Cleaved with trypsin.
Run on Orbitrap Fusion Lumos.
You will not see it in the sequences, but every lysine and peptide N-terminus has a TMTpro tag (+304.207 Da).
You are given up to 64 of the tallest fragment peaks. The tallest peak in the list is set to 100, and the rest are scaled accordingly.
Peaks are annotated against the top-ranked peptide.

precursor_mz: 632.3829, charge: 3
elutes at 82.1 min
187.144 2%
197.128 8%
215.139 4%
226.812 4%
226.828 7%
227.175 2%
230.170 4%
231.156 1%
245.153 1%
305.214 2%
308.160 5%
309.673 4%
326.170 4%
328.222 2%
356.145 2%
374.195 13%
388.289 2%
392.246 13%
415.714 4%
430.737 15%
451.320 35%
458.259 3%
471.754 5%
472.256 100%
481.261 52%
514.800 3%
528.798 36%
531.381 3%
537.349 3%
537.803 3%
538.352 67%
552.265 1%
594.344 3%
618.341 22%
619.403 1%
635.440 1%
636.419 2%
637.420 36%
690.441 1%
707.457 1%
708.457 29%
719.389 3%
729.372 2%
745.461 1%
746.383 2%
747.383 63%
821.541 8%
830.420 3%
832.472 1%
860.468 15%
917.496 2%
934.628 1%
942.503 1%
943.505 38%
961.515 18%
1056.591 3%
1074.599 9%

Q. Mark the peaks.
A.
* 451.320 = y1 +K
* 538.352 = y2 +S
* 637.420 = y3 +V
* 708.457 = y4 +A
* 821.541 = y5 +L
* 934.628 = y6 +L
* 392.246 = b1 +S
* 618.341 = b3 +PE
* 747.383 = b4 +E
* 860.468 = b5 +I
* 961.515 = b6 +T
* 1074.599 = b7 +L
* 690.441 = y4-H2O
* 729.372 = b4-H2O
* 943.505 = b6-H2O
* 1056.591 = b7-H2O
* 719.389 = a4
* 832.472 = a5
* 187.144 = internal IT-CO
* 197.128 = internal IT-H2O
* 215.139 = internal IT
* 227.175 = internal LL
* 328.222 = internal ITL
* 356.145 = internal PEE
* 305.214 = tag ion

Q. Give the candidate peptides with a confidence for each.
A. SPEEITLLAVSK, 99%

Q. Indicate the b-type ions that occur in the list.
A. b1, b3, b4, b5, b6 and b7.

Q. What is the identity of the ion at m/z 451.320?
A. At m/z 451.320 the ion is y1, which denotes the last residue (K), charge 1+.

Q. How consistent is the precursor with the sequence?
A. We calculate m/z 632.3830, so the error is -0.2 ppm.